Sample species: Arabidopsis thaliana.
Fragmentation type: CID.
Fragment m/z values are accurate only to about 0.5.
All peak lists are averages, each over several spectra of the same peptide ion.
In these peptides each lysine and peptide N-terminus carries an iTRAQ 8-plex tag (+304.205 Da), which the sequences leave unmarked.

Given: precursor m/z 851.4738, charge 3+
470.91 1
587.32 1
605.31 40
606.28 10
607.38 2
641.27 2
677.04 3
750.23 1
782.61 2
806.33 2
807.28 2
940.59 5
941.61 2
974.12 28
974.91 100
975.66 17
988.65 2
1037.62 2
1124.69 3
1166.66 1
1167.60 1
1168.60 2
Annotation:
ion	m/z
y5	940.59
y7 +DL	1168.60
y15^2	974.91
b7	988.65
b9-H2O	1124.69
y5+i	941.61
Best match: DIAISAIGPIQ[Deamidated]DLPDYNK
ID confidence: 0.55